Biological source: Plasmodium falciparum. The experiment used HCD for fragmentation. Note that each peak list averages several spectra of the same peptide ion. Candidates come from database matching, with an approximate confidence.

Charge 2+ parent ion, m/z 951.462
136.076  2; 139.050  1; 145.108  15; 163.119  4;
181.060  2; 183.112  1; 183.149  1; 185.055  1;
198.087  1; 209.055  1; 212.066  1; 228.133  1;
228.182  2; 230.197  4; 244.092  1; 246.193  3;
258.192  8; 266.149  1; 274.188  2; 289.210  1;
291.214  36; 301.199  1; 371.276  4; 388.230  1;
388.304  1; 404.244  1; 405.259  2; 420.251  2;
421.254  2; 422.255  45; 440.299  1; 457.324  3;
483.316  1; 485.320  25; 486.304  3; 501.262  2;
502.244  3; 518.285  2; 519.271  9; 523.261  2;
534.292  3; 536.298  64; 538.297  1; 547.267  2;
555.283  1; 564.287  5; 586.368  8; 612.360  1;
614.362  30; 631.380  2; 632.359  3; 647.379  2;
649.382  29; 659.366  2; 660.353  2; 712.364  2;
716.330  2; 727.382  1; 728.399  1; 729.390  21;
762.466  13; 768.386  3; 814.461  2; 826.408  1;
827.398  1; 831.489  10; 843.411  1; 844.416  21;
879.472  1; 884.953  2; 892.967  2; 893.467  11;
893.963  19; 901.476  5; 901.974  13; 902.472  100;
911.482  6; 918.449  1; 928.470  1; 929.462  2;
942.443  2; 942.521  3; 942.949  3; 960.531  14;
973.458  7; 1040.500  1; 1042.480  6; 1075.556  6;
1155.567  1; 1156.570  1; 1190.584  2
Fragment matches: 145.108 intact tag, 228.133 internal IN, 230.197 a1, 244.092 internal NE, 258.192 b1, 274.188 y1-NH3, 291.214 y1, 371.276 b2, 404.244 y2-H2O, 422.255 y2, 457.324 a3, 485.320 b3, 518.285 y3-H2O, 519.271 y3-NH3, 536.298 y3, 586.368 a4, 614.362 b4, 631.380 y4-H2O, 632.359 y4-NH3, 649.382 y4, 712.364 b5-NH3, 729.390 b5, 762.466 y5, 826.408 b6-H2O, 827.398 b6-H2O isotope, 831.489 y6-H3PO4, 844.416 b6, 902.472 parent-H3PO4^2+, 929.462 y6, 942.949 parent-NH3^2+, 960.531 y7-H3PO4, 973.458 b7, 1040.500 y7-H2O, 1042.480 b8-H3PO4, 1075.556 y8-H3PO4, 1155.567 b9-H3PO4, 1156.570 b9-H3PO4 isotope, 1190.584 y9-H3PO4
Peptide call: [iTRAQ4plex]-IINEDDES[Phospho]LLNMK[iTRAQ4plex]
Conf.: very high, 99%
Modifications: an iTRAQ 4-plex tag on the N-terminus, phosphorylation on S8 and an iTRAQ 4-plex tag on K13; Formula: C72[13C]6H133N18[15N]2O30PS; Calculated mass: 1900.9097 Da; Cleavages seen: 12 of 12; Order not shown by the fragments: none